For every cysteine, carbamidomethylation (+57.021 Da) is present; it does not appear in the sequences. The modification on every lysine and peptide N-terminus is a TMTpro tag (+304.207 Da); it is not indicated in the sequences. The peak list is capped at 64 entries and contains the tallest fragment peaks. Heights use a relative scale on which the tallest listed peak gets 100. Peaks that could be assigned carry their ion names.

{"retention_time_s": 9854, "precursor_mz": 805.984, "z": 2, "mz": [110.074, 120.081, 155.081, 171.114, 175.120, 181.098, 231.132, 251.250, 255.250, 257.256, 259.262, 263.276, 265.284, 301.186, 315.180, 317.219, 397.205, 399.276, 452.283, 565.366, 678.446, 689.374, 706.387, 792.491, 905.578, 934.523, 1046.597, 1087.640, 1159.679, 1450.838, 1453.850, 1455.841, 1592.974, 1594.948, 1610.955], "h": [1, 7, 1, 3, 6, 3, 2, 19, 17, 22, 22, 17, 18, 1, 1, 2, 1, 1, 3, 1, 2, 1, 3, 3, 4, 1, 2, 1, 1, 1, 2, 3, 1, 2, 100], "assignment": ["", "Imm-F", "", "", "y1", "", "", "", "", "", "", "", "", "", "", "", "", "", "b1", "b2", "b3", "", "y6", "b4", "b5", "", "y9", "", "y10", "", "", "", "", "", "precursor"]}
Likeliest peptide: FILNLPTFSVR - 90%
Mods: only the fixed ones | Chemical formula: C71[13C]7H124N16[15N]2O18 | Calculated mass: 1609.9517 Da | Matched intensity: 47% | Bonds covered: 6 of 10 | Species: Cricetulus griseus | Observed mass: 1609.953 Da

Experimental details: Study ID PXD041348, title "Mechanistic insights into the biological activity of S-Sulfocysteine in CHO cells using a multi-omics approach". Species sampled: Cricetulus griseus. Conditions of this sample: run type: fraction series; strain: CHO-K1 GS; material: cells; extract: tryptic peptides, high pH reversed-phase fraction; fraction: fraction 4. Proteolysis was carried out with trypsin. What were the spectra measured on? timsTOF Pro.